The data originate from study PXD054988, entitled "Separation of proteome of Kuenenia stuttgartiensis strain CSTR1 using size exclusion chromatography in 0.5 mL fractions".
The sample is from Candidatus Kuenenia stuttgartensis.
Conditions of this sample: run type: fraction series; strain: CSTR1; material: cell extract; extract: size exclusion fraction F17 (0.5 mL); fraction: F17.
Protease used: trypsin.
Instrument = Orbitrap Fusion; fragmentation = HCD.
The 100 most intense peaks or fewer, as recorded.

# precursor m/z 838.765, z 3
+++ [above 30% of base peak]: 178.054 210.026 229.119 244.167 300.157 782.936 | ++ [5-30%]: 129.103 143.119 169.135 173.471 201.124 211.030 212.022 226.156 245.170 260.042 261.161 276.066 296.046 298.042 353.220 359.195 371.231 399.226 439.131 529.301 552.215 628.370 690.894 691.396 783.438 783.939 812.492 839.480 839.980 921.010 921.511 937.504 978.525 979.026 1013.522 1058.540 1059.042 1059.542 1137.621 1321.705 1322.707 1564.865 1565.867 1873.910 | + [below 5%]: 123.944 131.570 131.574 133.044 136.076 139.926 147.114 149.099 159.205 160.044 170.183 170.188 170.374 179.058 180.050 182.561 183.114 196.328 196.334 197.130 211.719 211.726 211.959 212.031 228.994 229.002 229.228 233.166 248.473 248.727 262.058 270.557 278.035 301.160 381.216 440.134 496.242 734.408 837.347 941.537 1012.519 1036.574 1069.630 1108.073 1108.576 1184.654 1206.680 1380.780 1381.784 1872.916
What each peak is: 147.114 -> y1+ +K; 244.167 -> y2+ +P; 359.195 -> y3+ +D; 529.301 -> y5+ +GI; 628.370 -> y6+ +V; 371.231 -> y7++ +I; 812.492 -> y8+ +A; 941.537 -> y9+ +E; 1069.630 -> y10+ +K; 1184.654 -> y11+ +D; 1380.780 -> y13+ +PV; 690.894 -> y13++; 734.408 -> y14++ +S; 1564.865 -> y15+ +P; 782.936 -> y15++; 921.010 -> y17++ +YL; 978.525 -> y18++ +D; 1058.540 -> y19++ +C(cam); 1108.073 -> y20++ +V; 229.119 -> b2+ +LD; 300.157 -> b3+ +A; 399.226 -> b4+ +V; 129.103 -> y1-H2O+; 226.156 -> y2-H2O+; 381.216 -> b4-H2O+; 201.124 -> a2+; 169.135 -> int(PV-CO); 197.130 -> int(PV); 276.066 -> int(C(cam)D); 439.131 -> int(C(cam)DY); 496.242 -> int(PSPVD); 552.215 -> int(C(cam)DYL); 133.044 -> imm. C(cam); 136.076 -> imm. Y; 245.170 -> y2+ 13C; 301.160 -> b3+ 13C; 440.134 -> int(C(cam)DY) 13C; 691.396 -> y13++ 13C; 783.438 -> y15++ 13C; 783.939 -> y15++ 13C2; 921.511 -> y17++ 13C; 979.026 -> y18++ 13C; 1059.042 -> y19++ 13C; 1059.542 -> y19++ 13C2; 1108.576 -> y20++ 13C; 1381.784 -> y13+ 13C; 1565.867 -> y15+ 13C
Peptide: LDAVC(cam)DYLPSPVDKEAIVGIDPK (prob. 99%)
Calculated mass: 2513.2723 Da
Share of listed intensity explained: 56%
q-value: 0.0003
Source protein: Elongation factor G (fusA, Q1Q141)
Residues: 270-292